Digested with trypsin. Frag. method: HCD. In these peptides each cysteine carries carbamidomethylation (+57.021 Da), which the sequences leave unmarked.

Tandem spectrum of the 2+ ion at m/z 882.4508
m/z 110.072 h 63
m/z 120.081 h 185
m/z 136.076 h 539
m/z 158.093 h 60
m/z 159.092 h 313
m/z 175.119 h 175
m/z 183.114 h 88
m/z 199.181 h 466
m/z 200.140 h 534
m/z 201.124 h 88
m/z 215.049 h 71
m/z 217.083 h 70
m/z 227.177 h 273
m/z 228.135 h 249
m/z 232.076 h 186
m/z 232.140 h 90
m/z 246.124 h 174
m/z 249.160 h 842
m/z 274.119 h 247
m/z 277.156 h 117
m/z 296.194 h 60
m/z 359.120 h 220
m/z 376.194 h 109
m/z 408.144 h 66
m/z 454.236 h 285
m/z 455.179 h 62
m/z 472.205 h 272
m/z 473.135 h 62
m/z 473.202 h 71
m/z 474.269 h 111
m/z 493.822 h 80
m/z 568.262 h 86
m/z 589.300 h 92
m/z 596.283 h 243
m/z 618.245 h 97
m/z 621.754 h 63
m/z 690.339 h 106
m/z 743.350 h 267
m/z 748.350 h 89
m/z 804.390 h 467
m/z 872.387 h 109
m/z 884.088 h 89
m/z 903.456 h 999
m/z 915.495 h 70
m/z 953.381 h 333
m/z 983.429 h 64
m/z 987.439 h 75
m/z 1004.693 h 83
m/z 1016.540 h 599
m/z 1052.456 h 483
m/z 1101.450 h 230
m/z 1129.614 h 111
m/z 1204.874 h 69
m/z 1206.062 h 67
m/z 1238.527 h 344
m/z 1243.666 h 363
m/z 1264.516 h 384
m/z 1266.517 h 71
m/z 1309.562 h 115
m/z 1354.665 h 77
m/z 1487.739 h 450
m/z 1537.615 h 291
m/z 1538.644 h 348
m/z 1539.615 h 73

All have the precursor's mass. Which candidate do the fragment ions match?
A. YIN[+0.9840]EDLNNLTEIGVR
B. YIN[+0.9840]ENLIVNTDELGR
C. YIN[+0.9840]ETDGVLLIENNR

The answer is B. The b and y ions that match come to 4 for A, 13 for B and 4 for C.

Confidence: 99%
Ion assignments: 136.08 [Y immonium], 158.09 [y1-NH3], 175.12 [y1], 232.14 [y2], 249.16 [a2], 277.16 [b2], 359.12 [int. N[+0.9840]EN], 472.21 [int. IN[+0.9840]EN], 474.27 [y4], 589.30 [y5], 618.25 [b5-NH3], 690.34 [y6], 748.35 [b6], 804.39 [y7], 903.46 [y8], 1016.54 [y9], 1129.61 [y10], 1243.67 [y11], 1487.74 [y13]